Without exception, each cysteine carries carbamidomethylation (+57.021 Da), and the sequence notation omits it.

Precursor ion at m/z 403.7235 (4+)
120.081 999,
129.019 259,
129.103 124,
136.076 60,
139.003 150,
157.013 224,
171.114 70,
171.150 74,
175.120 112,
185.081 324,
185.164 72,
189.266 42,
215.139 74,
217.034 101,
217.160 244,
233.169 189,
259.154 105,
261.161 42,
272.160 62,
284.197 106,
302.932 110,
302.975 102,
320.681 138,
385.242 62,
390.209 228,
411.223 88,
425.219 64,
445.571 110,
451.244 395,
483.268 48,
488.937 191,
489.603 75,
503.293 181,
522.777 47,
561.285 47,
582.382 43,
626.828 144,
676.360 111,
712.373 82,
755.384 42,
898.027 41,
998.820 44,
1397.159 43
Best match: FLVNRVQDHIQSR 99%
Error: +0.5 ppm
Explained intensity: 48%
Backbone bonds with an ion: 8 of 12
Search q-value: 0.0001
Protein match: 6-phosphofructo-2-kinase/fructose-2,6-bisphosphatase 3 (PFKFB3, Q16875)
Position in protein: 222-234
Protein's organism: Homo sapiens
Neutral mass: 1610.865 Da
Fragment assignments: 120.08 is F immonium; 175.12 is y1; 233.17 is a2; 261.16 is b2; 320.68 is y5²⁺; 390.21 is y3; 451.24 is y11³⁺; 488.94 is y12³⁺; 503.29 is y4; 561.29 is y9-NH3²⁺; 626.83 is y10²⁺; 676.36 is y11²⁺; 755.38 is y6

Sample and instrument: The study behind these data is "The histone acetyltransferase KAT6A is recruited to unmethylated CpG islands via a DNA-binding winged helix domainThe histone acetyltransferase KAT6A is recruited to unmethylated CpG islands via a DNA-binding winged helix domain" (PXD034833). Species: Homo sapiens. Conditions of this sample: strain: HEK293; material: cells; extract: FLAG immunoprecipitation. For digestion, trypsin was used. Peptides were fragmented with HCD and the spectra were recorded on Q Exactive HF.